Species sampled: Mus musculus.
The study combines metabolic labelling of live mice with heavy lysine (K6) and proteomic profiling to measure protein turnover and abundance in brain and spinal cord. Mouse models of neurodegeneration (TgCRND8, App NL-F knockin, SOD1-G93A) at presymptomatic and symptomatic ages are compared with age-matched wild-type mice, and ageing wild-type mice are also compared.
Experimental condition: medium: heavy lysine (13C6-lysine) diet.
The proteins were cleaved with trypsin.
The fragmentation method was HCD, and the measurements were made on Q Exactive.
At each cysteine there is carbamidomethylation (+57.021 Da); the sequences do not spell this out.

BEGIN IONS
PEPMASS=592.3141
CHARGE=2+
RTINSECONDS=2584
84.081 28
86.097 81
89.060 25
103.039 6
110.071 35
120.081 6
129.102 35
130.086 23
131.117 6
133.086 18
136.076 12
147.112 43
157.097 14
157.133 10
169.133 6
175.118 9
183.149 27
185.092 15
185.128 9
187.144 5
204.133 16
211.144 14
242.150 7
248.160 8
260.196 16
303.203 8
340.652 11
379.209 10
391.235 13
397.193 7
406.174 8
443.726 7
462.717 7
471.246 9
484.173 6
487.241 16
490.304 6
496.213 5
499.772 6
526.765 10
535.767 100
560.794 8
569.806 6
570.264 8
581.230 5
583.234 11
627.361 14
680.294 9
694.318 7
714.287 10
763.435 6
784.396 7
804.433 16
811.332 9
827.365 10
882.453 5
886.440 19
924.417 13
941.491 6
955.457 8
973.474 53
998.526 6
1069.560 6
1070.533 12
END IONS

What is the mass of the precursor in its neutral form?
Using (m/z − 1.00728) × 2, the mass is 1182.614 Da.

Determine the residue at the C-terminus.
Lysine, symbol K.

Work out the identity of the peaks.
147.112 y1 +K | 260.196 y2 +L | 391.235 y3 +M | 490.304 y4 +V | 627.361 y5 +H | 886.440 y8 +GSD | 443.726 y8(2+) | 973.474 y9 +S | 487.241 y9(2+) | 1070.533 y10 +P | 535.767 y10(2+) | 211.144 b2 +LP | 694.318 b7 | 397.193 b8(2+) +V | 924.417 b9 +M | 462.717 b9(2+) | 129.102 y1-H2O | 130.086 y1-NH3 | 955.457 y9-H2O | 526.765 y10-H2O(2+) | 183.149 a2 | 157.097 int(PS-CO) | 185.092 int(PS) | 581.230 int(PSGSDH) | 84.081 imm. K-NH3 | 86.097 imm. L/I | 110.071 imm. H

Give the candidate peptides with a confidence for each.
LPSGSDHVMLK
Assignment confidence: 99%